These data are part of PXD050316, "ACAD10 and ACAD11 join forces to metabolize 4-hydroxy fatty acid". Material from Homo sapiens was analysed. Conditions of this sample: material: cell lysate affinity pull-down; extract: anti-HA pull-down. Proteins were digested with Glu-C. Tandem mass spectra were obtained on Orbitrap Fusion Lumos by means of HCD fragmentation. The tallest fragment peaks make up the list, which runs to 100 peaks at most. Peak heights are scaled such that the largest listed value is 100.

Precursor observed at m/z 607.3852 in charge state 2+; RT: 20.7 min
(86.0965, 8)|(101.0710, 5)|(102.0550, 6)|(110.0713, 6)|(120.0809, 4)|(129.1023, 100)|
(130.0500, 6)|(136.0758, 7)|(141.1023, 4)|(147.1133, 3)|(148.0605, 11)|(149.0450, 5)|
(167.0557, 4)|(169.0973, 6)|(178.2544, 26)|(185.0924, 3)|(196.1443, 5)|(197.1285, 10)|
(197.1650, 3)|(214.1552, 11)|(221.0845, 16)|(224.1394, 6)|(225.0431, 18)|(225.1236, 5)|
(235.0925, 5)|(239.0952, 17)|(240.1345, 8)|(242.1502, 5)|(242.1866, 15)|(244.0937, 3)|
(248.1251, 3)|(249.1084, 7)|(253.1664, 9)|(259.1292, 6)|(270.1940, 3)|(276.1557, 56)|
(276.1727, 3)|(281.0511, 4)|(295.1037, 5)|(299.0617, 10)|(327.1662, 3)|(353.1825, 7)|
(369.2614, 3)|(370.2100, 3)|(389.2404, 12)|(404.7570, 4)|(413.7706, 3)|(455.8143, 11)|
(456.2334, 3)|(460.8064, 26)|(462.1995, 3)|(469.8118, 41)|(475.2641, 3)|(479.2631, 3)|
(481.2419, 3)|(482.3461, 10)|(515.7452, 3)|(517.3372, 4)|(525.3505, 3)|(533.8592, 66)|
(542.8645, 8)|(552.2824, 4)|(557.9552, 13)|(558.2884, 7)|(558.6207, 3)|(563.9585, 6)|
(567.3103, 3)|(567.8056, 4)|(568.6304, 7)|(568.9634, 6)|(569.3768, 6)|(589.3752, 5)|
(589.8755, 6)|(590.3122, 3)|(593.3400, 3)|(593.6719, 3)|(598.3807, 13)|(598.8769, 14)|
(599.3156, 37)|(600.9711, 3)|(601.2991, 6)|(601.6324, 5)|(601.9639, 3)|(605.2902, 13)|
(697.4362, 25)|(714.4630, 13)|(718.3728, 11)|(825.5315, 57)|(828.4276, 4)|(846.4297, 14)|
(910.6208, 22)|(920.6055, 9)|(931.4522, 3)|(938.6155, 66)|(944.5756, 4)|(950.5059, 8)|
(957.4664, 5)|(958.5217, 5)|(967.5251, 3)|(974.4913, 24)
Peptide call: LRVLSQKLKE - very strong, 99%
Monoisotopic mass: 1212.7554 Da
Explained intensity: 46%
Source protein: U3 small nucleolar RNA-associated protein 14 homolog A (UTP14A, Q9BVJ6)
Protein's organism: Homo sapiens
Observed mass: 1212.756 Da
Peaks accounted for:
86.0965 → imm. L/I
101.0710 → imm. Q
102.0550 → imm. E
130.0500 → y_1-H2O+
148.0605 → y_1+
242.1866 → KL internal
253.1664 → b_2-NH3+
259.1292 → y_2-NH3+
270.1940 → b_2+
276.1557 → y_2+
369.2614 → b_3+
389.2404 → y_3+
404.7570 → b_7-NH3++
460.8064 → b_8-H2O++
469.8118 → b_8++
482.3461 → b_4+
517.3372 → y_4+
525.3505 → b_9-NH3++
533.8592 → b_9++
569.3768 → b_5+
598.3807 → parent-H2O++
598.8769 → parent-NH3++
697.4362 → b_6+
825.5315 → b_7+
910.6208 → a_8+
920.6055 → b_8-H2O+
938.6155 → b_8+
944.5756 → y_8+